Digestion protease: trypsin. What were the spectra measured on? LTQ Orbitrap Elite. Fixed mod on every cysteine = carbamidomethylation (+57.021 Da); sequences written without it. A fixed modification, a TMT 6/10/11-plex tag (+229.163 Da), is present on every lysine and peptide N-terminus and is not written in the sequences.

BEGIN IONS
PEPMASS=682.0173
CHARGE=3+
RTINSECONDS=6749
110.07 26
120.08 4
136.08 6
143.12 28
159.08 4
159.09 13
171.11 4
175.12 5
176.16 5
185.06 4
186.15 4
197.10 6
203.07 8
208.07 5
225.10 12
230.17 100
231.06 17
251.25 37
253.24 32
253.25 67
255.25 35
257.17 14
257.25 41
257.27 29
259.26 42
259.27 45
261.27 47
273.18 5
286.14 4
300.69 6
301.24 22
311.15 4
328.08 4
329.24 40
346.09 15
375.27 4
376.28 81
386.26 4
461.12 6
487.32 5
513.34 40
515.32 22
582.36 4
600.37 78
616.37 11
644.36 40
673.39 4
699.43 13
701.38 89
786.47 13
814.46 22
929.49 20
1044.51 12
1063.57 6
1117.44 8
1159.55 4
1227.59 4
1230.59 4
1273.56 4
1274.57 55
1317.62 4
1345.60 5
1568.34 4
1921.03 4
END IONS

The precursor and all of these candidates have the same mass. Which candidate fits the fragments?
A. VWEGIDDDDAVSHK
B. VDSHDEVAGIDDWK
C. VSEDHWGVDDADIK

Option A: VWEGIDDDDAVSHK. Matched b and y ions stand at 15 for A, 2 for B and 2 for C.

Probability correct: 99%
Annotation: intact tag 230.17 | b4 701.38 | y1 376.28 | y3 600.37 | b9 1274.57 | y2 513.34 | b1 329.24 | b3 644.36 | int. GI-28 143.12 | imm(H) 110.07 | b2 515.32 | b5 814.46 | a1 301.24 | b6 929.49 | int. DD 231.06 | int. DDD 346.09 | y2^2 257.17 | a5 786.47 | imm(W) 159.09 | y4 699.43 | b7 1044.51 | int. SH 225.10 | a3 616.37 | int. DD-28 203.07 | int. DDDD 461.12 | y3^2 300.69 | int. SH-28 197.10 | a2 487.32 | int. GID 286.14 | y3-18 582.36 | int. GI 171.11 | b8 1159.55